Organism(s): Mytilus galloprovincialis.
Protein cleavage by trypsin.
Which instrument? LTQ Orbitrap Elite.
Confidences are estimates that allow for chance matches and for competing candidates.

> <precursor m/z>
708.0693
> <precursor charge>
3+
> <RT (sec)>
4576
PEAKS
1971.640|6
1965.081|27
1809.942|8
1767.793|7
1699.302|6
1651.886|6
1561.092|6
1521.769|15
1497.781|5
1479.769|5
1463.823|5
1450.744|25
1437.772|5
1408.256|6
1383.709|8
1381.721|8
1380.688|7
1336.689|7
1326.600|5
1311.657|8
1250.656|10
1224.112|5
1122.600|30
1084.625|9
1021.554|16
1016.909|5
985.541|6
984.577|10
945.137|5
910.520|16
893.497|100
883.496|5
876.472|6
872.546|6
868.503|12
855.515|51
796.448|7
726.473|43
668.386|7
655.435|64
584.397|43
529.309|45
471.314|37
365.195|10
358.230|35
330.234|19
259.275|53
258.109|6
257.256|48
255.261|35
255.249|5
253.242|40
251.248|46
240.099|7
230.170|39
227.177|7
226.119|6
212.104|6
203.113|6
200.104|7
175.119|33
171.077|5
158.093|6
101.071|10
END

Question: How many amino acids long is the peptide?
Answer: 17 residues.

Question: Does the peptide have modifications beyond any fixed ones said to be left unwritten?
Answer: Yes, as follows: a TMT 6/10/11-plex tag on the N-terminus.

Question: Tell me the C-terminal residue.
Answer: Arginine (R).

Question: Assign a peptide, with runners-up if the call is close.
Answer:
1) [TMT6plex]-QLLAAEQTQPQRPVSAR - 99%

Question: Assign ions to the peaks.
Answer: 175.12 = y1 +R; 529.31 = y5; 910.52 = y8 +PQR; 1651.89 = y15; 358.23 = b1 +[TMT6plex]-Q; 471.31 = b2 +L; 584.40 = b3 +L; 655.44 = b4 +A; 726.47 = b5 +A; 855.52 = b6 +E; 1084.63 = b8 +QT; 158.09 = y1-NH3; 668.39 = y6-NH3; 796.45 = y7-NH3; 893.50 = y8-NH3; 1021.55 = y9-NH3; 1122.60 = y10-NH3; 1250.66 = y11-NH3; 1450.74 = y13-NH3; 1521.77 = y14-NH3; 330.23 = a1; 226.12 = internal QP; 227.18 = internal LL; 240.10 = internal EQ-H2O; 258.11 = internal EQ; 101.07 = Q immonium; 230.17 = whole tag

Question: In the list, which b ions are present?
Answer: b1, b2, b3, b4, b5, b6 and b8.